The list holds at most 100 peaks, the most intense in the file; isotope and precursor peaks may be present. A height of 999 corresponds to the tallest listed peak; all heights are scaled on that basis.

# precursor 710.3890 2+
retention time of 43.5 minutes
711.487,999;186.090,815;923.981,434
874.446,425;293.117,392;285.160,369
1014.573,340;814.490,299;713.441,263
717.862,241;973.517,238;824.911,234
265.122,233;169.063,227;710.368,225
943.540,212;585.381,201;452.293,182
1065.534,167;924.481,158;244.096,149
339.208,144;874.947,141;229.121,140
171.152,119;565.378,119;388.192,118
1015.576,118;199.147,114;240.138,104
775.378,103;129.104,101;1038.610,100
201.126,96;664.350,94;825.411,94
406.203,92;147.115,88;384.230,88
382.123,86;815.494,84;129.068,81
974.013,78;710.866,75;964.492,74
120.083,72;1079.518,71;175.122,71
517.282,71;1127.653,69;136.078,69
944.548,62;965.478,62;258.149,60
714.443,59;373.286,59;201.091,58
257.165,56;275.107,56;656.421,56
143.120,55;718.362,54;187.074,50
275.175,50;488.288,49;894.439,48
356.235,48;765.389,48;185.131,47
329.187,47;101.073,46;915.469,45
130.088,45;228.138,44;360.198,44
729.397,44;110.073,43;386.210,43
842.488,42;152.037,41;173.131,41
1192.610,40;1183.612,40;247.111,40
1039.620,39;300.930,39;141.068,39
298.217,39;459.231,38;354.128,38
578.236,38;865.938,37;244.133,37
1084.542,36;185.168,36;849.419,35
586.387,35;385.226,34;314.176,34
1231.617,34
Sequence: EYIAETGAPITVR [high, 99%]
Modifications: none
Formula: C63H102N16O21
Theoretical neutral mass: 1418.7405 Da
Error: +16.1 ppm
Share of listed intensity explained: 26%
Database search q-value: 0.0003
Neutral mass: 1418.763 Da
Residues the ladder does not order: E1-Y2, P9-V12
Fragment ions:
imm Y: 136.078
y_1+: 175.122
y_2-NH3+: 257.165
a_2+: 265.122
b_2-H2O+: 275.107
b_2+: 293.117
int(IAE): 314.176
int(GAPI): 339.208
b_3-H2O+: 388.192
b_3+: 406.203
b_4-H2O+: 459.231
y_5+: 585.381
y_5+ isotope: 586.387
y_6+: 656.421
y_7+: 713.441
y_7+ isotope: 714.443
y_8+: 814.490
y_8+ isotope: 815.494
y_9+: 943.540
y_9+ isotope: 944.548
y_10+: 1014.573
y_10+ isotope: 1015.576
y_11+: 1127.653
Further peaks fit a co-eluting peptide: GQVVVVDGERDEALFNQQK [z=3] - y_1+ 147.115, b_2+ 186.090, y_2+ 275.175, b_3+ 285.160, b_4+ 384.230, y_4+ 517.282, y_5+ 664.350

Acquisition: Experimental condition: material: bacterial cells; medium: meat simulation medium; time: exponential growth phase. The digestion used trypsin. MS/MS on Q Exactive HF-X, fragmentation by HCD.